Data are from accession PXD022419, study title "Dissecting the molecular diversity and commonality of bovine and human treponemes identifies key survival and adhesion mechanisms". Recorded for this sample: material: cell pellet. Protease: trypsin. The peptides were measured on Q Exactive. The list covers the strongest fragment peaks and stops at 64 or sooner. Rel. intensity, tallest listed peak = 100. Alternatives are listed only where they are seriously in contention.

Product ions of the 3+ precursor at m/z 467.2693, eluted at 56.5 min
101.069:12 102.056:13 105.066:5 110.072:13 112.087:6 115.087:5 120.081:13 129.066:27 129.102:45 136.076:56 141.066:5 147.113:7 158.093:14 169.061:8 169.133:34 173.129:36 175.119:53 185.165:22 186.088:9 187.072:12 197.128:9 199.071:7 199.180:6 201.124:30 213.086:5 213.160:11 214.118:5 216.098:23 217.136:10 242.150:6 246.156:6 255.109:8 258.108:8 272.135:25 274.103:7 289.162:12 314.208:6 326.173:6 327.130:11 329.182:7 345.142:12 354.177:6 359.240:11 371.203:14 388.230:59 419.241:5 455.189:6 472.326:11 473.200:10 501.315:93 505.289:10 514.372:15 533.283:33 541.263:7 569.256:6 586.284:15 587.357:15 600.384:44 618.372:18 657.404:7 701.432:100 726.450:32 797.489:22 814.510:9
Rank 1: AGESQLITVIVNR, almost certain
PTMs: none; Molecular formula: C60H106N18O20; Calculated mass: 1398.7831 Da; Precursor error: +2.1 ppm; Backbone bonds with an ion: 11 of 12; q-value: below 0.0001; Measured neutral mass: 1398.786 Da; Residues whose order the peaks leave open: A1-G2
Ion assignments: {"a2": 101.069, "imm. E": 102.056, "imm. R-NH3": 112.087, "b2": 129.066, "y1-NH3": 158.093, "GE-H2O internal": 169.061, "TV-CO internal": 173.129, "y1": 175.119, "VI-CO internal": 185.165, "GE internal": 187.072, "TV internal": 201.124, "VI internal": 213.160, "VN internal": 214.118, "SQ internal": 216.098, "QL internal": 242.150, "b3": 258.108, "y2-NH3": 272.135, "GES internal": 274.103, "y2": 289.162, "ITV internal": 314.208, "b4-H2O": 327.130, "SQL internal": 329.182, "b4": 345.142, "y3-NH3": 371.203, "y3": 388.230, "b5-H2O": 455.189, "b5": 473.200, "y4": 501.315, "b6-NH3": 569.256, "b6": 586.284, "y5": 600.384, "y6": 701.432, "y7-NH3": 797.489, "y7": 814.510}
Another precursor seems to contribute: RVYNIYDIIAR/3 at m/z 465.93, with y2 246.156, y3 359.240, b3 419.241, y4 472.326, b4 533.283